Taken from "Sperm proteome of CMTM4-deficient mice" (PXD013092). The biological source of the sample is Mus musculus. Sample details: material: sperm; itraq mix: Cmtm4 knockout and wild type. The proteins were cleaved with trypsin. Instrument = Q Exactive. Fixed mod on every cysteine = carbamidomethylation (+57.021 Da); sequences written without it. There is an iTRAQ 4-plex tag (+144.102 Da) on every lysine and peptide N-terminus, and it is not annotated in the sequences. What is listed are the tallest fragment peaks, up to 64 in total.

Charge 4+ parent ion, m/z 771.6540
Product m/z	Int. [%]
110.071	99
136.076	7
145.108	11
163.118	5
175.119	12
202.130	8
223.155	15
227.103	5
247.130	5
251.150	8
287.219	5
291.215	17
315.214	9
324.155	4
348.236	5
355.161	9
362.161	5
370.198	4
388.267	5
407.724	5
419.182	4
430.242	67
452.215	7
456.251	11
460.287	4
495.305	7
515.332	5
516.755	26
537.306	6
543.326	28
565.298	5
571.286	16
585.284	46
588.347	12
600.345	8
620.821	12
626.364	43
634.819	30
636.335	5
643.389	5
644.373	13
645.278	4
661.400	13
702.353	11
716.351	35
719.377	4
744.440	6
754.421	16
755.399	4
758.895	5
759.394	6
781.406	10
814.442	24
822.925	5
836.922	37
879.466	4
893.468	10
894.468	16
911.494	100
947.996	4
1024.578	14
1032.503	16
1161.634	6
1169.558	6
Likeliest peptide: GCGPEKDHVYLQLHHLPPEQLATR
Confidence: high, 99%
Next best: none in contention
Molecular formula: C131[13C]6H215N39[15N]2O38S | Error: -4.7 ppm | Matched intensity: 63% | Bonds covered: 17 of 23 | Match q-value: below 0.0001 | Protein: Succinate dehydrogenase [ubiquinone] flavoprotein subunit, mitochondrial (Sdha, Q8K2B3) | Residues: 356-379 | Taxon: Mus musculus
Explained peaks: 911.494 y8 | 110.071 H immonium | 585.284 b8++ | 836.922 b12++ | 716.351 b10++ | 634.819 b9++ | 516.755 b7++ | 814.442 y7 | 1032.503 b7 | 894.468 y8-NH3 | 223.155 internal LH-CO | 1024.578 y9 | 588.347 y5 | 175.119 y1 | 145.108 intact tag | 456.251 y8++ | 893.468 b13++ | 355.161 internal PEQ | 251.150 internal LH | 202.130 b1 | 452.215 internal PPEQ | 136.076 Y immonium | 1169.558 b8 | 1161.634 y10 | 636.335 internal PPEQLA | 227.103 internal PE | 565.298 internal PPEQL | 407.724 y7++ | 362.161 b2 | 645.278 b5 | 460.287 y4 | 324.155 internal PPE | 419.182 b3